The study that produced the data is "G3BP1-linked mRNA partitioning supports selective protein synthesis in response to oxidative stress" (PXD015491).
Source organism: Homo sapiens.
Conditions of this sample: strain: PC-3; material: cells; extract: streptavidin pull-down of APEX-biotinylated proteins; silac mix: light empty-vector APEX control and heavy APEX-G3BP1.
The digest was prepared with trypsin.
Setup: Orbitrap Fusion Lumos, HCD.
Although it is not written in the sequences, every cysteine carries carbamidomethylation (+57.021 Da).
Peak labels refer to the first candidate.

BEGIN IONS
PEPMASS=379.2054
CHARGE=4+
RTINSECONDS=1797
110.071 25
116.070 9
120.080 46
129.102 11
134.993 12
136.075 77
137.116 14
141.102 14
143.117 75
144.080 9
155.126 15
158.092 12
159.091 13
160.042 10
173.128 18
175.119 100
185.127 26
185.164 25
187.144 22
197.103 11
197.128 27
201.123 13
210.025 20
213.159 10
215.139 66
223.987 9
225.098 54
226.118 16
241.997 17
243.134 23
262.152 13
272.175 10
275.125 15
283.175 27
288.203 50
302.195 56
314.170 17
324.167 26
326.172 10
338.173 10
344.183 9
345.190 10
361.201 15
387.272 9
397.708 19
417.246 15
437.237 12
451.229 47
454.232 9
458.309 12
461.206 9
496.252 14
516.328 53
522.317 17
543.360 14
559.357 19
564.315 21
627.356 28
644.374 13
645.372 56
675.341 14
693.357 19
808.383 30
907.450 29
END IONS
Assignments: 143.117 -> a2 | 451.229 -> y3 | 808.383 -> y6 | 907.450 -> y7 | 324.167 -> internal SHV | 185.127 -> y1 | 110.071 -> Imm-H | 564.315 -> y4 | 693.357 -> y5 | 314.170 -> y2 | 226.118 -> y3^2 | 675.341 -> y5-18 | 338.173 -> y5-18^2 | 454.232 -> y7^2
Peptide candidates: {"GISHVIVDEIHER(+10)": 0.99}
Modifications: a heavy SILAC label on R13
Formula: C59[13C]6H106N16[15N]4O21
Calculated monoisotopic mass: 1512.7924 Da
Mass error: +0.1 ppm
Matched intensity: 24%
Backbone bonds with an ion: 7 of 12
Residues the ladder does not order: G1-I6